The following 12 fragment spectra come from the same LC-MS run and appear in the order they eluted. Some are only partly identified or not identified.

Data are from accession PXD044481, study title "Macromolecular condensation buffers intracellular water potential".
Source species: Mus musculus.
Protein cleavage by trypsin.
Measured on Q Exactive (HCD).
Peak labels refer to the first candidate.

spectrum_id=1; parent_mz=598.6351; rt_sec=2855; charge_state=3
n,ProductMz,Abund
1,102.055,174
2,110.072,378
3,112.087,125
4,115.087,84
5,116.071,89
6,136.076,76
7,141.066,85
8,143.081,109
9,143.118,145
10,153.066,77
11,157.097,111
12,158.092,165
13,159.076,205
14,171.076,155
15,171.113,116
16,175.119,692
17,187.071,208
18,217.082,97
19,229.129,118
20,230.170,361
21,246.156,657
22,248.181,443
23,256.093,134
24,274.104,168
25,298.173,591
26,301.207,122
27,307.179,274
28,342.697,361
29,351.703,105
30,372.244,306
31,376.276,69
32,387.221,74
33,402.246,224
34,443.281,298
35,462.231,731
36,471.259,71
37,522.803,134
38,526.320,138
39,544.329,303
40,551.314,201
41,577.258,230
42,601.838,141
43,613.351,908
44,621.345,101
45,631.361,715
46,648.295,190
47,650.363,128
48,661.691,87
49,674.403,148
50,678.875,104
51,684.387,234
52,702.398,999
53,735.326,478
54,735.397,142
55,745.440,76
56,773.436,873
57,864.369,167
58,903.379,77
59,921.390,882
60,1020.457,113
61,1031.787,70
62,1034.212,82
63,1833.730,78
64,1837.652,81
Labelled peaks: 702.398 (b(6)) | 613.351 (b(5)-H2O) | 921.390 (y(9)) | 773.436 (b(7)) | 462.231 (y(4)) | 631.361 (b(5)) | 175.119 (y(1)) | 246.156 (y(2)) | 735.326 (y(7)) | 230.170 (intact tag) | 372.244 (b(2)) | 544.329 (b(4)) | 443.281 (b(3)) | 684.387 (b(6)-H2O) | 577.258 (y(5)) | 187.071 (int. GE) | 159.076 (int. SA) | 648.295 (y(6)) | 102.055 (imm(E)) | 274.104 (int. GES) | 864.369 (y(8)) | 158.092 (y(1)-NH3) | 674.403 (a(6)) | 143.118 (int. AV-CO) | 526.320 (b(4)-H2O) | 256.093 (int. GES-H2O) | 112.087 (imm(R-NH3)) | 301.207 (b(1)) | 229.129 (y(2)-NH3) | 171.113 (int. AV) | 1020.457 (y(10)) | 157.097 (int. VG) | 143.081 (int. AA) | 217.082 (int. ES) | 141.066 (int. SA-H2O) | 115.087 (int. AA-CO) | 903.379 (y(9)-H2O) | 745.440 (a(7))
What it could be:
#1 (+229.16)-AAATSAAVGESADSEAR as its M+1 isotope (0.99)
Chemical formula: C69[13C]4H122N21[15N]O30; Theoretical neutral mass: 1791.8802 Da; Matched intensity: 73%; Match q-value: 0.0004

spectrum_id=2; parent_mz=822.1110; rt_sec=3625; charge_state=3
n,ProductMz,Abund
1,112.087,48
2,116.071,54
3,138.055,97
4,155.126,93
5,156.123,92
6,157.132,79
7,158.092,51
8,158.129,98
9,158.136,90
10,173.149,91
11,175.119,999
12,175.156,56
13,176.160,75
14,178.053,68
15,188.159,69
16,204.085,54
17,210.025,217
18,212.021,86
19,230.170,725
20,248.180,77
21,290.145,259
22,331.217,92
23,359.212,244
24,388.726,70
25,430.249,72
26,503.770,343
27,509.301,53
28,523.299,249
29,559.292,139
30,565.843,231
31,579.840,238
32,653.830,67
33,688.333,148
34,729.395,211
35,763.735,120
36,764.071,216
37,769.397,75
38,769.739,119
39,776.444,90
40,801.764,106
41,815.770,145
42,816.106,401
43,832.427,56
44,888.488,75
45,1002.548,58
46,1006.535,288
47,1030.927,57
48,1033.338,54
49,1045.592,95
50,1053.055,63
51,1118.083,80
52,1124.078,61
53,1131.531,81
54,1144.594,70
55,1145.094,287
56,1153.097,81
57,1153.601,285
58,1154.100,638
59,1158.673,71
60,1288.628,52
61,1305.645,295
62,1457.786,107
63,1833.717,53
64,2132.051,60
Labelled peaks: 175.119 (y(1)) | 230.170 (intact tag) | 816.106 (parent-NH3^3) | 503.770 (y(6)^2) | 1305.645 (y(9)) | 1006.535 (y(6)) | 1145.094 (b(14)^2) | 290.145 (y(2)) | 523.299 (b(5)^2) | 359.212 (b(1)) | 579.840 (b(6)^2) | 729.395 (b(9)^2) | 688.333 (b(4)) | 815.770 (parent-H2O^3) | 559.292 (b(3)) | 1457.786 (b(9)) | 1045.592 (b(5)) | 331.217 (a(1)) | 776.444 (y(4)) | 888.488 (y(11)^2) | 430.249 (b(2)) | 1158.673 (b(6)) | 388.726 (y(4)^2) | 1053.055 (y(14)^2) | 1288.628 (y(9)-NH3) | 158.092 (y(1)-NH3) | 112.087 (imm(R-NH3))
What it could be:
#1 (+229.16)-EAEEK(+229.16)LPSDTEK(+229.16)EDR as its M+1 isotope (0.99)
Chemical formula: C96[13C]12H178N23[15N]3O38; Theoretical neutral mass: 2462.3109 Da; Matched intensity: 59%; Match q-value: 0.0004

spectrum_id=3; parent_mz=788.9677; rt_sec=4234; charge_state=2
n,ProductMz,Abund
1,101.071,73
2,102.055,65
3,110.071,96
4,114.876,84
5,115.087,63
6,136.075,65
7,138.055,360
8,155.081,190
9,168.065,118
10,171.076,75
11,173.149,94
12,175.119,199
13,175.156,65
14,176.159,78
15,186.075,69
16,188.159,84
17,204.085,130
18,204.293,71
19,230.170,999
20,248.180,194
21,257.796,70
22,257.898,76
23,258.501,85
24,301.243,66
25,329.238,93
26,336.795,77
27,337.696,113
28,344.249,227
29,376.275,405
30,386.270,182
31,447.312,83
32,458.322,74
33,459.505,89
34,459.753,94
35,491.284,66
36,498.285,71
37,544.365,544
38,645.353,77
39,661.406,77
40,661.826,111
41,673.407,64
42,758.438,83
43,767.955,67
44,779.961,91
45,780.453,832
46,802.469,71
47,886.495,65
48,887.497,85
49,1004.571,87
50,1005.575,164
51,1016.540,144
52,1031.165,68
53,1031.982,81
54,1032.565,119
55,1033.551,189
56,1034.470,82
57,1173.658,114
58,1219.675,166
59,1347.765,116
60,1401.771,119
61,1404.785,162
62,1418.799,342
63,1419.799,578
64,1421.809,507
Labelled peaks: 230.170 (intact tag) | 544.365 (y(3)) | 376.275 (y(1)) | 386.270 (b(1)) | 1005.575 (a(6) 13C) | 1032.565 (b(6)) | 1004.571 (a(6)) | 887.497 (b(5)-NH3 13C) | 447.312 (y(2)) | 758.438 (b(4)-NH3) | 645.353 (b(3)-NH3) | 101.071 (imm(Q)) | 498.285 (b(2)-NH3) | 886.495 (b(5)-NH3) | 102.055 (imm(E)) | 673.407 (y(4))
What it could be:
#1 (+229.16)-REFIQEPAK(+229.16) as its M+1 isotope (0.98)
Chemical formula: C66[13C]8H120N16[15N]2O19; Theoretical neutral mass: 1574.9186 Da; Matched intensity: 31%; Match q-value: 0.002

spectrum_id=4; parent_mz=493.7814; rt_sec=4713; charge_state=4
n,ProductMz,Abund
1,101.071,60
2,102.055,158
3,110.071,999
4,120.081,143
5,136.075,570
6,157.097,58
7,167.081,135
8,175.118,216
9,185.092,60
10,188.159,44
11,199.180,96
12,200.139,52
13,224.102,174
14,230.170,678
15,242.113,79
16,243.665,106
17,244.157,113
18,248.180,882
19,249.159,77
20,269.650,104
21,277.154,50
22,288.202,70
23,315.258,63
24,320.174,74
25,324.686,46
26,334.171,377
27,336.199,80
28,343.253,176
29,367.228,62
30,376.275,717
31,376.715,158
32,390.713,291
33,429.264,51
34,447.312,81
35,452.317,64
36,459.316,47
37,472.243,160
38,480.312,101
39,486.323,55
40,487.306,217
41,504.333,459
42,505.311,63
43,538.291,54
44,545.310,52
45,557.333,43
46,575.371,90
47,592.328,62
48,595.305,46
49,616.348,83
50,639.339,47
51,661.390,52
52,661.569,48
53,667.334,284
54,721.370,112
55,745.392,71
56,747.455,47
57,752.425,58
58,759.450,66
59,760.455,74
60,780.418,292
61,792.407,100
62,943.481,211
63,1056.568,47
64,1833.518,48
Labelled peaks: 110.071 (imm(H)) | 376.275 (y(1)) | 230.170 (intact tag) | 136.075 (imm(Y)) | 504.333 (y(2)) | 334.171 (b(4)^2) | 780.418 (b(5)) | 390.713 (b(5)^2) | 667.334 (b(4)) | 487.306 (y(2)-NH3) | 943.481 (b(6)) | 224.102 (int. PSG-H2O) | 472.243 (b(6)^2) | 102.055 (imm(E)) | 167.081 (int. PS-H2O) | 244.157 (y(2)-NH3^2) | 269.650 (b(3)^2) | 242.113 (int. PSG) | 249.159 (int. IY-CO) | 367.228 (b(1)) | 185.092 (int. PS) | 101.071 (imm(Q)) | 157.097 (int. GV) | 752.425 (a(5)) | 486.323 (y(2)-H2O) | 538.291 (b(3)) | 277.154 (int. IY) | 1056.568 (b(7)) | 747.455 (y(5)) | 639.339 (a(4))
What it could be:
#1 (+229.16)-HGNEIYIAPSGVQK(+229.16) as its M+1 isotope (0.99)
Chemical formula: C83[13C]8H145N21[15N]2O25; Theoretical neutral mass: 1970.0991 Da; Matched intensity: 65%; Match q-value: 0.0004

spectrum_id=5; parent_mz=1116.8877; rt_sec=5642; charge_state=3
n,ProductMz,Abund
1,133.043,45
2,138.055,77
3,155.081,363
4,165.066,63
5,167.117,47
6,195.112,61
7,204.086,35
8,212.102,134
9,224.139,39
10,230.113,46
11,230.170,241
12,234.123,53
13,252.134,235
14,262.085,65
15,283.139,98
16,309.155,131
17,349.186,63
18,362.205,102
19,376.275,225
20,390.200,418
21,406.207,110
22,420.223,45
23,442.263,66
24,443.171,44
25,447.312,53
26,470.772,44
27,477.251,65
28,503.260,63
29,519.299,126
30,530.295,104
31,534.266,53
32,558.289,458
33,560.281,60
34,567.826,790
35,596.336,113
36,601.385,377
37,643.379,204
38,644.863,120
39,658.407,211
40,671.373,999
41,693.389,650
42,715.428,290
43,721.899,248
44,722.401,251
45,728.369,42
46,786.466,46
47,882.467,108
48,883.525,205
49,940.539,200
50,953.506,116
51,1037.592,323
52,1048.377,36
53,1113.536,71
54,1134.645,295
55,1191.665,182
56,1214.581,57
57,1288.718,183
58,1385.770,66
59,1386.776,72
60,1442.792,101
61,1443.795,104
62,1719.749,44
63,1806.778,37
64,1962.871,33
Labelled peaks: 671.373 (b(4)) | 567.826 (y(11)^2) | 693.389 (y(14)^2) | 558.289 (b(3)) | 390.200 (b(1)) | 601.385 (y(4)) | 155.081 (int. GP) | 1037.592 (y(10)) | 1134.645 (y(11)) | 715.428 (y(6)) | 722.401 (y(15)^2 13C) | 721.899 (y(15)^2) | 230.170 (intact tag) | 252.134 (int. GPP) | 376.275 (y(1)) | 658.407 (y(5)) | 883.525 (y(8)) | 643.379 (a(4)) | 940.539 (y(9)) | 1288.718 (y(13)) | 1191.665 (y(12)) | 212.102 (int. PN) | 309.155 (int. GPPG) | 519.299 (y(10)^2) | 644.863 (y(13)^2) | 953.506 (b(7)) | 596.336 (y(12)^2) | 406.207 (int. PGPPG) | 882.467 (b(6)) | 1443.795 (y(15) 13C) | 530.295 (a(3)) | 362.205 (a(1)) | 1442.792 (y(15)) | 283.139 (int. PNA) | 1386.776 (y(14) 13C) | 1113.536 (b(8)) | 1385.770 (y(14)) | 442.263 (y(8)^2) | 262.085 (int. C(+57.02)T) | 503.260 (int. PPGPPG) | 349.186 (int. PPGP) | 195.112 (int. PP) | 1214.581 (b(9)) | 447.312 (y(2)) | 167.117 (int. PP-CO) | 786.466 (y(7)) | 230.113 (int. TQ) | 133.043 (imm(C(cam))) | 420.223 (int. PPGPA) | 470.772 (y(9)^2) | 443.171 (int. PNAC(+57.02))
What it could be:
#1 (+229.16)-C(+57.02)PALPNAC(+57.02)TC(+57.02)TQDSVGPPGPPGPAGGPGAK(+229.16) as its M+2 isotope (0.80)
#2 (+229.16)-C(+57.02)PALPNAC(+57.02)TC(+57.02)TQ(+0.98)DSVGPPGPPGPAGGPGAK(+229.16) as its M+1 isotope (0.15)
The 1 Da shift has two readings: isotope or deamidation.

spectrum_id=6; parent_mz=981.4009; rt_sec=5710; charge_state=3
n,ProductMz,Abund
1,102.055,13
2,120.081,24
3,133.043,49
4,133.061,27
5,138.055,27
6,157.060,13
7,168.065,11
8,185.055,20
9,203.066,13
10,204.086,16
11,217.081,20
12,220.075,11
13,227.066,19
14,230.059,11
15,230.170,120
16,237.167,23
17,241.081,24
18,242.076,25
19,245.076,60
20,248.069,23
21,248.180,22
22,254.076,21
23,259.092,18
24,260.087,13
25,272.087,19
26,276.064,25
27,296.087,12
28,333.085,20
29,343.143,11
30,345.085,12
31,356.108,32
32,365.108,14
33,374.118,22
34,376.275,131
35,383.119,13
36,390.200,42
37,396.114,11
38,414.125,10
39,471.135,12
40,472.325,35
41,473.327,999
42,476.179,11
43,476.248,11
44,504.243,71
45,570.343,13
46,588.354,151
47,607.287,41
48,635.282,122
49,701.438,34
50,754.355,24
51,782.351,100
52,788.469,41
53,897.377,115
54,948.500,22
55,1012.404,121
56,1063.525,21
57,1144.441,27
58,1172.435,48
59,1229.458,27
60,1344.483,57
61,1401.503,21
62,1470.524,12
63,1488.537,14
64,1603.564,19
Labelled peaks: 376.275 (y(1)) | 635.282 (b(3)) | 1012.404 (b(6)) | 230.170 (intact tag) | 897.377 (b(5)) | 782.351 (b(4)) | 504.243 (b(2)) | 1344.483 (b(9)) | 133.043 (imm(C(cam))) | 1172.435 (b(7)) | 390.200 (b(1)) | 607.287 (a(3)) | 356.108 (int. DEE-H2O) | 1229.458 (b(8)) | 1144.441 (y(18)-H2O^2) | 242.076 (int. DGS-H2O) | 754.355 (a(4)) | 120.081 (imm(F)) | 374.118 (int. DEE) | 1401.503 (b(10)) | 333.085 (int. DC(+57.02)G) | 1603.564 (b(12)) | 1488.537 (b(11)) | 260.087 (int. DGS) | 102.055 (imm(E)) | 1470.524 (b(11)-H2O) | 476.179 (int. DC(+57.02)SI) | 476.248 (a(2))
What it could be:
#1 (+229.16)-C(+57.02)NMFDDC(+57.02)GDGSDEEDC(+57.02)SIDP(+15.99)K(+229.16) as its M+2 isotope (0.85)
#2 (+229.16)-C(+57.02)NM(+15.99)FDDC(+57.02)GDGSDEEDC(+57.02)SIDPK(+229.16) as its M+2 isotope (0.05)
Same sequence; the site is what is uncertain.
Chemical formula: C110[13C]8H180N28[15N]2O49S4; Theoretical neutral mass: 2939.1607 Da; Matched intensity: 42%

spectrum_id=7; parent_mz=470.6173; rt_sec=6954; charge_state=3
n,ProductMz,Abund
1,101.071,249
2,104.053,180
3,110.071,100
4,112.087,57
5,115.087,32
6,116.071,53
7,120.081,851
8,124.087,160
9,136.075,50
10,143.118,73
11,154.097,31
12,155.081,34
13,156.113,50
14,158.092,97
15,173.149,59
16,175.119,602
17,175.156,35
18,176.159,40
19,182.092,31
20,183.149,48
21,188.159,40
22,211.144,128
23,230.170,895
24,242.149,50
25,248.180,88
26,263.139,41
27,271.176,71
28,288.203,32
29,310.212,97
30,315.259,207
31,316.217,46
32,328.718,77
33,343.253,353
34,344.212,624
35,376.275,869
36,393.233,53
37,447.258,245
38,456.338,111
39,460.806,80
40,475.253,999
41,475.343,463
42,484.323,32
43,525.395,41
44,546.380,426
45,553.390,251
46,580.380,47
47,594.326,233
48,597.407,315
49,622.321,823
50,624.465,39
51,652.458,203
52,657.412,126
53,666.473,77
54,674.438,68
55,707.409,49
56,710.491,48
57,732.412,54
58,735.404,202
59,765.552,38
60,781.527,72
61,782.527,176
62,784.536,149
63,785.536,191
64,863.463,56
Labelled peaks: 475.253 (b(2)) | 230.170 (intact tag) | 376.275 (y(1)) | 120.081 (imm(F)) | 622.321 (b(3)) | 344.212 (b(1)) | 475.343 (y(2)) | 546.380 (y(3)) | 101.071 (imm(Q)) | 447.258 (a(2)) | 594.326 (a(3)) | 735.404 (b(4)) | 104.053 (imm(M)) | 657.412 (y(4)-NH3) | 674.438 (y(4)) | 863.463 (b(5)) | 242.149 (int. LQ) | 707.409 (a(4)) | 316.217 (a(1))
What it could be:
#1 (+229.16)-NMFLQAVK(+229.16) as its M+1 isotope (0.99)
Chemical formula: C59[13C]8H111N13[15N]2O15S; Theoretical neutral mass: 1407.8314 Da; Matched intensity: 62%; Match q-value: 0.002

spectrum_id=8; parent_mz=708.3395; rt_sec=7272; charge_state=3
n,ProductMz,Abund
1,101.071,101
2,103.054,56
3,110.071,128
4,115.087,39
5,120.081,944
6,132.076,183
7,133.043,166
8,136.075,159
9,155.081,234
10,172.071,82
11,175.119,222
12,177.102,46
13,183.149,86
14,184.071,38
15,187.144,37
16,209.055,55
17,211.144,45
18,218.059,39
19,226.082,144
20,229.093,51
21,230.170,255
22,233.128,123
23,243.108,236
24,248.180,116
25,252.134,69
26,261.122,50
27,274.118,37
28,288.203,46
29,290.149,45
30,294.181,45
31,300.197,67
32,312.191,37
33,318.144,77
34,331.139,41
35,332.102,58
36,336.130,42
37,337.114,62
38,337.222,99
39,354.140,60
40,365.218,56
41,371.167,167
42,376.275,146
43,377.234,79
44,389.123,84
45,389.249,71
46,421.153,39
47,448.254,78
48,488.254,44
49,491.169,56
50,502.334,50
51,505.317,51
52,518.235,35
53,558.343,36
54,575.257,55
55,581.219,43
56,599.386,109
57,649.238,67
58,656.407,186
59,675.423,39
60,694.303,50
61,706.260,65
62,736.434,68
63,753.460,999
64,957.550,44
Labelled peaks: 753.460 (y(7)) | 120.081 (imm(F)) | 243.108 (b(2)) | 155.081 (int. GP) | 175.119 (y(1)) | 656.407 (y(6)) | 371.167 (b(3)) | 133.043 (imm(C(cam))) | 136.075 (imm(Y)) | 226.082 (b(2)-NH3) | 233.128 (int. PY-CO) | 599.386 (y(5)) | 101.071 (imm(Q)) | 183.149 (int. PL-CO) | 389.123 (int. C(+57.02)GNG) | 172.071 (int. GN) | 377.234 (y(7)^2) | 318.144 (int. GPY) | 389.249 (y(3)) | 252.134 (int. PGP) | 736.434 (y(7)-NH3) | 300.197 (y(5)^2) | 649.238 (int. PYC(+57.02)GNG) | 354.140 (b(3)-NH3) | 332.102 (int. C(+57.02)GN) | 365.218 (int. PGPL) | 575.257 (b(5)) | 229.093 (int. GNG) | 502.334 (y(4)) | 261.122 (int. PY) | 288.203 (y(2)) | 294.181 (int. PLT-H2O) | 211.144 (int. PL) | 957.550 (y(9)) | 218.059 (int. C(+57.02)G) | 421.153 (int. PYC(+57.02)) | 312.191 (int. PLT) | 518.235 (b(4))
What it could be:
#1 NQQFGPYC(+57.02)GNGFPGPLTIR (0.99)
Chemical formula: C95H139N27O27S; Theoretical neutral mass: 2122.0054 Da; Precursor mass error: -4.1 ppm; Matched intensity: 74%; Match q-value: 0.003

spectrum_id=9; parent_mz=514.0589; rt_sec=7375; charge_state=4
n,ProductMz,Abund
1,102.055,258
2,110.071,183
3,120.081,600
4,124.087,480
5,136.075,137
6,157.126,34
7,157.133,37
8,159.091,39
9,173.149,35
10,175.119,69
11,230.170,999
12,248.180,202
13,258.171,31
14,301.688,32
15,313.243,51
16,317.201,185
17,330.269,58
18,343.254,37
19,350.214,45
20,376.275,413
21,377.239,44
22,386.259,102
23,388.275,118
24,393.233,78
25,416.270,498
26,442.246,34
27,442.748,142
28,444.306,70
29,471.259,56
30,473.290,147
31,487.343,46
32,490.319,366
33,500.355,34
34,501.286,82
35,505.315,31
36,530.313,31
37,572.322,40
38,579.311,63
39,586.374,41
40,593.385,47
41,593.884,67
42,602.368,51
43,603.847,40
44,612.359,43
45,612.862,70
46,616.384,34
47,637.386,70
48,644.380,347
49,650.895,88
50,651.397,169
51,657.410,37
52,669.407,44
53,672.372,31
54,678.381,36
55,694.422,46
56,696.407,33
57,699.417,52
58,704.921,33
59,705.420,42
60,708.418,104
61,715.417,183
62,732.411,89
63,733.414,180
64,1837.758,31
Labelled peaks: 230.170 (intact tag) | 120.081 (imm(F)) | 416.270 (b(2)) | 376.275 (y(1)) | 490.319 (y(2)) | 644.380 (b(4)) | 102.055 (imm(E)) | 317.201 (b(1)) | 715.417 (b(5)) | 733.414 (y(4)-H2O) | 651.397 (b(8)^2 13C) | 473.290 (y(2)-NH3) | 388.275 (a(2)) | 650.895 (b(8)^2) | 612.862 (y(6)^2 13C) | 637.386 (y(3)) | 593.884 (b(7)^2 13C) | 593.385 (b(7)^2) | 487.343 (a(3)) | 612.359 (y(6)^2) | 586.374 (int. LK(+229.16)D) | 603.847 (y(6)-NH3^2) | 657.410 (int. ALK(+229.16)D) | 616.384 (a(4))
What it could be:
#1 (+229.16)-SVVEALK(+229.16)DNFNK(+229.16) as its M+2 isotope (0.99)
Chemical formula: C84[13C]12H158N19[15N]3O26; Theoretical neutral mass: 2050.2031 Da; Matched intensity: 64%; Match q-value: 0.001

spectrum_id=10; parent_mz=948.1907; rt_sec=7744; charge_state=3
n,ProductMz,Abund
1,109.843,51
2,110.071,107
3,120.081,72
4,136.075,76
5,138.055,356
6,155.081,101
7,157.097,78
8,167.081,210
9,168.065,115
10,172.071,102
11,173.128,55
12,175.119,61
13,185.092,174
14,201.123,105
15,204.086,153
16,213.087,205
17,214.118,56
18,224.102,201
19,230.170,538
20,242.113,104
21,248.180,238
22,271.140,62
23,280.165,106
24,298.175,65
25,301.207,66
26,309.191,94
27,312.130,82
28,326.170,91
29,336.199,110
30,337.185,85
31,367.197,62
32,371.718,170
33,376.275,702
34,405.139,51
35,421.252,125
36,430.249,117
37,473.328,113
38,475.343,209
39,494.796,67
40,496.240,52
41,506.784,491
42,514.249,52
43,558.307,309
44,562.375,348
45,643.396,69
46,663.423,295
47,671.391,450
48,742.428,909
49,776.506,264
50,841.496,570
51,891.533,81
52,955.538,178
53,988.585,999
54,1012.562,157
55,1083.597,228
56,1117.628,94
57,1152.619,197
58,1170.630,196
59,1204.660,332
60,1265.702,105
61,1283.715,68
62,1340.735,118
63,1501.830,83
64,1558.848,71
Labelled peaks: 988.585 (y(7)) | 742.428 (b(5)) | 376.275 (y(1)) | 841.496 (b(6)) | 230.170 (intact tag) | 671.391 (b(4)) | 562.375 (y(3)) | 1204.660 (y(9)) | 558.307 (b(3)) | 663.423 (y(4)) | 776.506 (y(5)) | 1083.597 (b(9)) | 167.081 (int. PS-H2O) | 475.343 (y(2)) | 213.087 (int. PD) | 224.102 (int. GPS-H2O) | 1152.619 (b(10)-H2O) | 1170.630 (b(10)) | 955.538 (b(7)) | 185.092 (int. PS) | 1012.562 (b(8)) | 1340.735 (b(12)) | 430.249 (b(2)) | 280.165 (int. PSI-H2O) | 1265.702 (b(11)-H2O) | 201.123 (int. SL) | 242.113 (int. GPS) | 172.071 (int. NG) | 155.081 (int. GP) | 1117.628 (y(8)) | 326.170 (int. PDL) | 1501.830 (y(12)) | 891.533 (y(6)) | 157.097 (int. PS-CO) | 1558.848 (y(13)) | 643.396 (a(4)) | 1283.715 (b(11)) | 494.796 (y(7)^2) | 301.207 (b(1)) | 298.175 (int. PSI) | 271.140 (int. VNG) | 214.118 (int. VN) | 173.128 (int. SL-CO) | 514.249 (int. PSISE)
What it could be:
#1 (+229.16)-AEQLAVNGASLGPSISEPDLTSVK(+229.16) as its M+1 isotope (0.99)
Chemical formula: C118[13C]8H211N29[15N]2O42; Theoretical neutral mass: 2840.5537 Da; Matched intensity: 78%; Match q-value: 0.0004

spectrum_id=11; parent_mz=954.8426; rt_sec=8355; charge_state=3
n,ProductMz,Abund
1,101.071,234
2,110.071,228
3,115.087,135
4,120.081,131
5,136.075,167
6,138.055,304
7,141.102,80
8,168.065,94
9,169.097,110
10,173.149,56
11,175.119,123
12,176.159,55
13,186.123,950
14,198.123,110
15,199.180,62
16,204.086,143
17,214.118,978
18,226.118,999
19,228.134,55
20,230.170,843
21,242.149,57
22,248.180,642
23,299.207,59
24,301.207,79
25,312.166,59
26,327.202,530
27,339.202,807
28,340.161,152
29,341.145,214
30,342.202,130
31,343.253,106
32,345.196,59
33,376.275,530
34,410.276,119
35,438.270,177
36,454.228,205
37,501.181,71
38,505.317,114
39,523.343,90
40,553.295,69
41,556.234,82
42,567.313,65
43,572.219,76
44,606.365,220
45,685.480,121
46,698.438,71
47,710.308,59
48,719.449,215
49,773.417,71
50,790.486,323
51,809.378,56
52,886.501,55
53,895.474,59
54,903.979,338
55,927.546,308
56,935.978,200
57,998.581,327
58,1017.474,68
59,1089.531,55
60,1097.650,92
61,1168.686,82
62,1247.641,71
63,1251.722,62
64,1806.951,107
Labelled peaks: 214.118 (b(2)) | 186.123 (a(2)) | 230.170 (intact tag) | 339.202 (int. PQL) | 327.202 (b(3)) | 376.275 (y(1)) | 998.581 (y(7)) | 790.486 (y(5)) | 927.546 (y(6)) | 101.071 (imm(Q)) | 110.071 (imm(H)) | 606.365 (y(3)) | 719.449 (y(4)) | 341.145 (int. DPQ) | 454.228 (int. LDPQ) | 935.978 (y(17)^2) | 438.270 (int. PQLV) | 342.202 (int. LLD) | 505.317 (y(2)) | 1097.650 (y(8)) | 1168.686 (y(9)) | 299.207 (a(3)) | 242.149 (int. AVA)
What it could be:
#1 NVLLDPQLVP(+15.99)GGGASEMAVAHALTEK(+229.16) (0.70)
#2 NVLLDPQLVPGGGASEM(+15.99)AVAHALTEK(+229.16) (0.20)
Same sequence; the site is what is uncertain.

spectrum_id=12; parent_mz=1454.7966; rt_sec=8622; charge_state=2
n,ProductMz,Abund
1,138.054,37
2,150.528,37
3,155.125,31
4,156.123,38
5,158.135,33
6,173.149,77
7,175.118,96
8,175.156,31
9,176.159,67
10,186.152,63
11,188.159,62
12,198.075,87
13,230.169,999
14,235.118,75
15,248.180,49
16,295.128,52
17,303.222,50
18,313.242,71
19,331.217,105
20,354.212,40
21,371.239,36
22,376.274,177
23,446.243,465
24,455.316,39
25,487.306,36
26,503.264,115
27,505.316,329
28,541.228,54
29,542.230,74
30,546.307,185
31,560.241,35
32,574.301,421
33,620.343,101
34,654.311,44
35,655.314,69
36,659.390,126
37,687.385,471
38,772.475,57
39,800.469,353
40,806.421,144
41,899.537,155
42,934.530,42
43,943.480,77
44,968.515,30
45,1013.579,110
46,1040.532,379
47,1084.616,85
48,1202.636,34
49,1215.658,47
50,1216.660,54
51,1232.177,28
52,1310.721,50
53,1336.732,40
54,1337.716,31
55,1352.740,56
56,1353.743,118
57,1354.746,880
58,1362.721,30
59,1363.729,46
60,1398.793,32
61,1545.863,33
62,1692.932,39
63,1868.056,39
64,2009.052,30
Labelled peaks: 230.169 (intact tag) | 687.385 (b(5)) | 446.243 (b(2)) | 574.301 (b(4)) | 1040.532 (y(6)) | 800.469 (b(6)) | 505.316 (y(2)) | 546.307 (a(4)) | 376.274 (y(1)) | 899.537 (b(7)) | 806.421 (y(4)) | 659.390 (a(5)) | 503.264 (b(3)) | 1013.579 (b(8)) | 331.217 (b(1)) | 620.343 (y(3)) | 1084.616 (b(9)) | 943.480 (y(5)) | 235.118 (int. PH) | 772.475 (a(6)) | 1216.660 (b(10) 13C) | 303.222 (a(1)) | 1215.658 (b(10)) | 1363.729 (b(11) 13C) | 455.316 (int. K(+229.16)P) | 487.306 (y(2)-H2O) | 1362.721 (b(11))
What it could be:
#1 (+229.16)-TDGALLVNAMFFK(+229.16)PHWDEK(+229.16) as its M+2 isotope (0.99)
Chemical formula: C127[13C]12H211N28[15N]3O34S; Theoretical neutral mass: 2905.5769 Da; Matched intensity: 66%; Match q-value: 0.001